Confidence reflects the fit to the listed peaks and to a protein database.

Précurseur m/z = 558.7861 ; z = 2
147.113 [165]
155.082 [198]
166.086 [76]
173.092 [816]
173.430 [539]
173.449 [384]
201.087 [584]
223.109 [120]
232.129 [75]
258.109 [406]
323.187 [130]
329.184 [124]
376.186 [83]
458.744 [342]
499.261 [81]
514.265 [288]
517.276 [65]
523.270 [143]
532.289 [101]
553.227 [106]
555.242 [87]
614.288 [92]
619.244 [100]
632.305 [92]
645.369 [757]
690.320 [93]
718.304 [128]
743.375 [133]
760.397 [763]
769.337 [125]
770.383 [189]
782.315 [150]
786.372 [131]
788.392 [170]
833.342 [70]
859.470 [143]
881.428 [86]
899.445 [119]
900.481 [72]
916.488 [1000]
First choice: AEGVDLRNDK
ID confidence: 99%
Elemental formula: C45H77N15O18; Calculated mass: 1115.5571 Da; Share of listed intensity explained: 65%; Cleavages seen: 8 of 9; Protein: Chaperone protein DnaK (dnaK, Q182E8); Location: 219-228; Species: Clostridioides difficile; Precursor neutral mass: 1115.558 Da; Order not fixed by the main ion series: N8-D9
Fragment matches: 916.488 -> y8; 173.092 -> a2; 760.397 -> y6; 645.369 -> y5; 201.087 -> b2; 258.109 -> b3; 458.744 -> y8²⁺; 514.265 -> y4-H2O; 147.113 -> y1; 523.270 -> y9²⁺; 859.470 -> y7; 743.375 -> y6-NH3; 323.187 -> y5²⁺; 899.445 -> y8-NH3; 532.289 -> y4; 376.186 -> y3; 499.261 -> int. DLRN

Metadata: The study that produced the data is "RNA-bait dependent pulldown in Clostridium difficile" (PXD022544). The analysed material came from Clostridioides difficile 630. Conditions of this sample: strain: 630; material: cell lysate; extract: RNA-bait pull-down eluate (streptavidin beads). Digested with trypsin. Acquisition: HCD on Orbitrap Fusion.